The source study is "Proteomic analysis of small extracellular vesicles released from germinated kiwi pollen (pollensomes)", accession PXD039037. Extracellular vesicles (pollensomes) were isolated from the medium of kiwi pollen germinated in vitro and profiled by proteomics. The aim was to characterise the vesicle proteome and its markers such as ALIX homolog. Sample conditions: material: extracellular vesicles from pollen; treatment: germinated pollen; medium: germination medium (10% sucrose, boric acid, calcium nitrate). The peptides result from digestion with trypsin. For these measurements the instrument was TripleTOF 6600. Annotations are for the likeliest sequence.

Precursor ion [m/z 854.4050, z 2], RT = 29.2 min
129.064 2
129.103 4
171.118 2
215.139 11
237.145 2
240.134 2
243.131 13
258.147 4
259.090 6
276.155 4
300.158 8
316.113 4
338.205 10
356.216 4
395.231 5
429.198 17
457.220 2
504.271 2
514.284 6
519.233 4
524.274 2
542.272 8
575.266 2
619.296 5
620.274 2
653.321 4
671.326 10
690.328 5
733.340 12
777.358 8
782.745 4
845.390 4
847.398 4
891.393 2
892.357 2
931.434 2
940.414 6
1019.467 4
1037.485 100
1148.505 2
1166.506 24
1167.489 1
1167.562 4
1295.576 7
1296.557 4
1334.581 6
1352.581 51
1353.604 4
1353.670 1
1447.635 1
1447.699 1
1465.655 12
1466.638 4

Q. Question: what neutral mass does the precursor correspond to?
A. Computed: 1706.795 Da. Method: (m/z − 1.00728) × 2.

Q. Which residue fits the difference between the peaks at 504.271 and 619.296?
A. The peaks are 115.025 apart, matching aspartate (D) with residue mass 115.027.

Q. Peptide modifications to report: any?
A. No, nothing to report.

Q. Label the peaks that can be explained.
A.
ion	m/z
y9	1037.485
y12	1352.581
y10	1166.506
int LGEE	429.198
b2	243.131
y13	1465.655
y13++	733.340
a2	215.139
b6	671.326
b3-H2O	338.205
b5	542.272
y7	777.358
y11	1295.576
int EE	259.090
a5	514.284
y8	940.414
y12-H2O	1334.581
b4-H2O	395.231
y5	619.296
y6	690.328
y1-H2O	129.103
y2-H2O	258.147
y2	276.155
int GEE	316.113
b3	356.216
y9++	519.233
b6-H2O	653.321
p-H2O++	845.390
y9-H2O	1019.467
y4	504.271
b5-H2O	524.274
b8	931.434
y10-H2O	1148.505
y13-H2O	1447.635

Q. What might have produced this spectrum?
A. EILGEEPYSADDIEK
P(correct): 99%
Competing matches: none